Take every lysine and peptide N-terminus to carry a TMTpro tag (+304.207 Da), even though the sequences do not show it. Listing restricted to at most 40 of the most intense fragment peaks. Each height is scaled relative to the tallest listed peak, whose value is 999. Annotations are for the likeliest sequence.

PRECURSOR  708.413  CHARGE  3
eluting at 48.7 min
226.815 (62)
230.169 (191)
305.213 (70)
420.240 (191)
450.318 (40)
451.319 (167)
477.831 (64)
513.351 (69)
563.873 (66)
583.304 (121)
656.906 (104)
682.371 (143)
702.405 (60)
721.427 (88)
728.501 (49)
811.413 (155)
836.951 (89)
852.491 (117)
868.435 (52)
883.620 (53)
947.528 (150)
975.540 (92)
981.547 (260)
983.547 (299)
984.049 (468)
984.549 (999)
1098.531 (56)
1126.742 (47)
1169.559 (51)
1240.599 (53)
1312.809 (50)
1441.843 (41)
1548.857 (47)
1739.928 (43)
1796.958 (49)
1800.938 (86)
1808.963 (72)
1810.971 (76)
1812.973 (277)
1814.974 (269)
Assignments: 451.319 y1 +K | 883.620 y2 +K | 477.831 y3^2 +A | 513.351 y4^2 +A | 1126.742 y5 +T | 563.873 y5^2 | 1312.809 y7 +GE | 656.906 y7^2 | 1441.843 y8 +E | 721.427 y8^2 | 852.491 y10^2 +YV | 420.240 b1 +D | 583.304 b2 +Y | 682.371 b3 +V | 811.413 b4 +E | 868.435 b5 +G | 1098.531 b7 +ET | 1169.559 b8 +A | 1240.599 b9 +A | 836.951 b10^2 +K | 702.405 precursor-H2O^3 | 305.213 whole tag
Possible peptides:
1) DYVEGETAAKK (prob. 99%)
Mods: only the fixed ones
Formula: C76[13C]21H158N16[15N]6O29
Cleavages seen: 10 of 10
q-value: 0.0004
Measured neutral mass: 2122.217 Da
Order not shown by the fragments: none

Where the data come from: Proteolysis: trypsin. These spectra were measured on Orbitrap Fusion Lumos.